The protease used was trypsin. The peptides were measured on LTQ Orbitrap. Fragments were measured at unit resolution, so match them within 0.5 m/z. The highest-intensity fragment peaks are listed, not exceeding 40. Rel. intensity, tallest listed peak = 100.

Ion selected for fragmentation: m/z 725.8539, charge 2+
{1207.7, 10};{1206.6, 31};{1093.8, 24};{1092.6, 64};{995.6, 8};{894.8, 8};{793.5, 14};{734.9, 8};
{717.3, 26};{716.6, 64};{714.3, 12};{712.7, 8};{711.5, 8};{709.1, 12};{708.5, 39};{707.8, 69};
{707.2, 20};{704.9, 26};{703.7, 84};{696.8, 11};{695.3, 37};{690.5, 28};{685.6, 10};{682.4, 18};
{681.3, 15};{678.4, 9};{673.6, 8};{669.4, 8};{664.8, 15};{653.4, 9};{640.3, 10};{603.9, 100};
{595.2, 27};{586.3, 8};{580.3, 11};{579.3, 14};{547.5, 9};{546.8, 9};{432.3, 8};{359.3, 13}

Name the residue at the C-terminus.
That is arginine (R).

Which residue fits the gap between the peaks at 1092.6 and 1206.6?
The gap amounts to 114.0; the matching residue is asparagine (N) at residue mass 114.0.

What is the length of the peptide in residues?
Residue count: 12.

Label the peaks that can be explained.
y(10)^2 at 603.9, precursor-18^2 at 716.6, y(9) at 1092.6, y(10) at 1206.6, y(6) at 793.5, y(4) at 579.3, b(3) at 359.3, y(10) isotope at 1207.7, b(6)-18 at 640.3, y(5) at 678.4, y(9)^2 at 546.8, y(8) at 995.6, y(3) at 432.3, y(11)^2 at 669.4

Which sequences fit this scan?
  LMNPTTDVFEQR (confidence 0.99)

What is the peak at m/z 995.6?
The ion y(8) accounts for m/z 995.6: the last 8 residues (TTDVFEQR), charge 1+.

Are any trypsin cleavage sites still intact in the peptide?
Zero missed sites.

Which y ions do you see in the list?
y3, y4, y5, y6, y8, y9, y10 and y11.

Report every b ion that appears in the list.
b3.